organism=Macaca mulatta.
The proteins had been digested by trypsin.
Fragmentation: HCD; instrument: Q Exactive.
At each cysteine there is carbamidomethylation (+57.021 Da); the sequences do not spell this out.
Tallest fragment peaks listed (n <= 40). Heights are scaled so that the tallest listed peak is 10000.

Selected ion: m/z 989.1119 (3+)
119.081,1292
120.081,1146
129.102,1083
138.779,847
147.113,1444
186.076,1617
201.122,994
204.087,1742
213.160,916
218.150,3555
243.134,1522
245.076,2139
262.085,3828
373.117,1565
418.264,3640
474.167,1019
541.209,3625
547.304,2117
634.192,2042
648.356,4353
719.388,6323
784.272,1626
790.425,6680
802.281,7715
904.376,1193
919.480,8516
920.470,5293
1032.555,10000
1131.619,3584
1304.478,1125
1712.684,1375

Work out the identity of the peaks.
129.102 (y1-18); 147.113 (y1); 201.122 (y2-17); 213.160 (VL internal); 218.150 (y2); 243.134 (LE internal); 245.076 (DE internal); 262.085 (b2); 373.117 (CPD internal); 418.264 (y4); 474.167 (b4); 541.209 (PDCPA internal); 547.304 (y5); 634.192 (b5); 648.356 (y6); 719.388 (y7); 784.272 (b7-18); 790.425 (y8); 802.281 (b7); 919.480 (y9); 1032.555 (y10); 1131.619 (y11)

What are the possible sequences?
TCPDCPAPTSTDLSSDEVLEAATESLAK
Certainty: confident, 99%

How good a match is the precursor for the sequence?
The error is -2.6 ppm, given a calculated m/z of 989.1145.

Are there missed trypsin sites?
The peptide contains none.

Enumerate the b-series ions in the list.
b2, b4, b5 and b7.